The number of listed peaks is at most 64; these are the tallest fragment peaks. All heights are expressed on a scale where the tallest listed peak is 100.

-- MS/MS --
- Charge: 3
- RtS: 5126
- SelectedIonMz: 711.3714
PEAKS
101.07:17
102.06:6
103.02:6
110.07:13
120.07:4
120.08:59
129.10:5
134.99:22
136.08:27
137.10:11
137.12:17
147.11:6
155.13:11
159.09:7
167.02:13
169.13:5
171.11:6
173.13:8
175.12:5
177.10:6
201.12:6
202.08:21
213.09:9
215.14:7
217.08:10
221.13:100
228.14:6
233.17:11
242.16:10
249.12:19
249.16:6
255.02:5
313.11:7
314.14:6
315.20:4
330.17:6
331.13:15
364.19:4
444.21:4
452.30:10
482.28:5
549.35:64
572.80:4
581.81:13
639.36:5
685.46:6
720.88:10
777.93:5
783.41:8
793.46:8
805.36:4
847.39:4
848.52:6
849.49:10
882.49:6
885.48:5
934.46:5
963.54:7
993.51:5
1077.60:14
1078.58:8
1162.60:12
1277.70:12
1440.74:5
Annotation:
* 155.13 = y1 +K(+8.01)
* 242.16 = y2 +S
* 452.30 = y4 +PI
* 549.35 = y5 +P
* 685.46 = y6 +K(+8.01)
* 848.52 = y7 +Y
* 963.54 = y8 +D
* 482.28 = y8++
* 1077.60 = y9 +N
* 1277.70 = y11 +SL
* 639.36 = y11++
* 1440.74 = y12 +Y
* 720.88 = y12++
* 885.48 = y15++ +SEL
* 249.12 = b2 +TF
* 137.12 = y1-H2O
* 221.13 = a2
* 173.13 = int(SL-CO)
* 201.12 = int(SL)
* 202.08 = int(NS)
* 217.08 = int(SE)
* 228.14 = int(LN)
* 313.11 = int(NSE-H2O)
* 330.17 = int(SEL)
* 331.13 = int(NSE)
* 364.19 = int(LYS)
* 444.21 = int(NSEL)
* 102.06 = Imm-E
* 120.08 = Imm-F
* 136.08 = Imm-Y
Top hit: TFNSELYSLNDYK(+8.01)PPISK(+8.01)
Conf.: 99%
Other possibilities: none
Modifications: a heavy SILAC label on K13 and a heavy SILAC label on K18 | Formula: C85[13C]12H146N18[15N]4O31 | Matched intensity: 65% | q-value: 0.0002 | Protein: SR-related and CTD-associated factor 8 (SCAF8, Q9UPN6) | Residues: 6-23 | Protein's organism: Homo sapiens | Precursor neutral mass: 2131.092 Da | Order taken from the database: T1-F2, S4-L6, S8-L9, P15-I16

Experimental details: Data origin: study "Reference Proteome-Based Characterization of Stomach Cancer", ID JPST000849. The sample is from Homo sapiens. Experimental condition: strain: SNU-16; material: cells; health: stomach cancer; fraction: fraction 6. The protease used was trypsin. Spectra were recorded on Q Exactive using HCD fragmentation.